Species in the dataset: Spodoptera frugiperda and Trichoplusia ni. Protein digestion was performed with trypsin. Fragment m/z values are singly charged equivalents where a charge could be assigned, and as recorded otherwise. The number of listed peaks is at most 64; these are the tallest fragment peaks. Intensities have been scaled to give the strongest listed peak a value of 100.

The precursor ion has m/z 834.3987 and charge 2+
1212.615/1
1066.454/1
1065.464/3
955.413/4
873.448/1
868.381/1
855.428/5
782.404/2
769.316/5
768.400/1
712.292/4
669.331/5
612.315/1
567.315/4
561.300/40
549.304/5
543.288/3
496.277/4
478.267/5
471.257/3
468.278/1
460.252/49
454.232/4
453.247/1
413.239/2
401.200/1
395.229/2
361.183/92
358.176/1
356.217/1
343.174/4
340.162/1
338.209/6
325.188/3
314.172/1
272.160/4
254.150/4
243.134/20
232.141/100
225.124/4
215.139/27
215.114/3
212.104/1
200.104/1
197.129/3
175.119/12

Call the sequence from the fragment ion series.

The precursor at m/z 834.3987 with charge 2+ has a neutral mass of 1666.783 Da.

With water plus a proton (19.018) as the starting point, the y ladder from the C-terminus reads:
y1 175.119: +156.101 = R
y2 232.141: +57.022 = G
y3 361.183: +129.042 = E
y4 460.252: +99.069 = V
y5 561.300: +101.048 = T
y6 712.292: +150.992 = C(+47.98)
y7 769.316: +57.024 = G
y8 868.381: +99.065 = V
y9 955.413: +87.032 = S
From the final y ion to the whole peptide (MH+): 712.38 = residues not identified by this step

The b series goes from the N-terminus, and its starting value is a proton (1.007):
b2 243.134: +242.127 = a gap consistent with E + L/I, or K + N
b3 356.217: +113.083 = L/I
b4 413.239: +57.022 = G

Joining the ladders at b 413.239 and y 955.413: 300.15 = residues not identified by this step

These steps get as far as [242.127 Da]LG[300.15 Da]SVGC(triox)TVEGR, leaving the gaps open. L is written for L/I.

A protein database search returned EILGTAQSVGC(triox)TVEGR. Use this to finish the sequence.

242.127 Da is EI, whose residues add up to 242.127.
300.15 Da is TAQ, whose residues add up to 300.143.
Its calculated mass is 1666.783 Da, and the precursor gives 1666.783.

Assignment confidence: high, 90%
Assignments: 175.12 = y1, 200.10 = AQ internal, 215.11 = y2-NH3, 215.14 = a2, 225.12 = b2-H2O, 232.14 = y2, 243.13 = b2, 254.15 = LGT-H2O internal, 272.16 = LGT internal, 338.21 = b3-H2O, 343.17 = y3-H2O, 356.22 = b3, 361.18 = y3, 395.23 = b4-H2O, 413.24 = b4, 460.25 = y4, 496.28 = b5-H2O, 543.29 = y5-H2O, 561.30 = y5, 567.32 = b6-H2O, 712.29 = y6, 769.32 = y7, 782.40 = b8-H2O, 868.38 = y8, 955.41 = y9, 1065.46 = y10-H2O, 1066.45 = y10-NH3